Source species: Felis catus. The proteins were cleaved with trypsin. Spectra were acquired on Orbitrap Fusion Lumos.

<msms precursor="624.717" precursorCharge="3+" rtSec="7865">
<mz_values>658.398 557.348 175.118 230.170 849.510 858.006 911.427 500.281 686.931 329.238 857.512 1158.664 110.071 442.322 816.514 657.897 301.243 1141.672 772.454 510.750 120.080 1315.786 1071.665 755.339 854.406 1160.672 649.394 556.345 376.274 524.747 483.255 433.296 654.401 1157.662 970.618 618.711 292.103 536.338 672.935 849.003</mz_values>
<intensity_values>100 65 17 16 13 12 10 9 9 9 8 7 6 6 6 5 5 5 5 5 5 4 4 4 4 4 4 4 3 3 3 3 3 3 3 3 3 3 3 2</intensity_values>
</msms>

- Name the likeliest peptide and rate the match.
  (+229.16)-VLDPFTIK(+229.16)PLDR
Est. probability: 0.99

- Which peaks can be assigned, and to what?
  {"immonium F": 120.080, "y1": 175.118, "whole tag": 230.170, "a1": 301.243, "b1": 329.238, "b2": 442.322, "y4-NH3": 483.255, "y4": 500.281, "y7++": 536.338, "b3": 557.348, "prec-H2O+++": 618.711, "y9-H2O++": 649.394, "b4": 654.401, "y9++": 658.398, "b8++": 686.931, "y11++": 772.454, "internal PFTIK(+229.16)": 816.514, "b11++": 849.510, "y6": 970.618, "y7": 1071.665, "y9": 1315.786}

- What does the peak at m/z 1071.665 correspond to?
  m/z 1071.665 is assigned as y7, that is, the last 7 residues (TIKPLDR), charge 1+.